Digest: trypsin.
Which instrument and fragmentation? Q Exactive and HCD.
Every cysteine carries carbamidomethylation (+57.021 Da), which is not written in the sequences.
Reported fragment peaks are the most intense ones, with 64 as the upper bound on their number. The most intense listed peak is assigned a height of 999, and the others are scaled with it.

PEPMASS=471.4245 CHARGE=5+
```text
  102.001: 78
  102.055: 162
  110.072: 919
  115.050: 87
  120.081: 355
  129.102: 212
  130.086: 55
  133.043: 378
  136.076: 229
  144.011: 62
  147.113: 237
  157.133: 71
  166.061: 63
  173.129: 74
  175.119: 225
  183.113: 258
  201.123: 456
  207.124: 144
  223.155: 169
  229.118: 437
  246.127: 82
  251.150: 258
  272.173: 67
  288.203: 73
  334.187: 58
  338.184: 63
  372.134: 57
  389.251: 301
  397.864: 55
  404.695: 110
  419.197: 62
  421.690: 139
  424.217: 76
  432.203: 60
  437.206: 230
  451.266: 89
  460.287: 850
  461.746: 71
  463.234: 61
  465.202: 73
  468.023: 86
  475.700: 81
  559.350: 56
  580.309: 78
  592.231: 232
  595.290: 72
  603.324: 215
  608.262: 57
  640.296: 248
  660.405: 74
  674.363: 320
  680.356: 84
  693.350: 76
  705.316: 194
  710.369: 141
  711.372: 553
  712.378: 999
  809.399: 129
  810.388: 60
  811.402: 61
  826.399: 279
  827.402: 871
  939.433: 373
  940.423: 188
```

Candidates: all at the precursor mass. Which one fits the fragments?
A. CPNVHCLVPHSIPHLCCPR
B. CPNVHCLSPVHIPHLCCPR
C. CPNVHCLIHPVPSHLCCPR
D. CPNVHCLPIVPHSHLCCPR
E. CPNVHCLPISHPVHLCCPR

It's B: CPNVHCLSPVHIPHLCCPR. b and y ions with a match: 9 for A, 11 for B, 9 for C, 9 for D and 8 for E.

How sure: secure, 99%
Peak assignments: imm. H at 110.072; a1 at 133.043; y7 at 939.433; y4 at 592.231; y1 at 175.119; y5 at 705.316; y6^2+ at 421.690; precursor-NH3^5+ at 468.023; b8-H2O^2+ at 475.700; y11^2+ at 693.350; y9^2+ at 595.290; y2 at 272.173; y3 at 432.203; int PVH at 334.187; b5 at 608.262; b3 at 372.134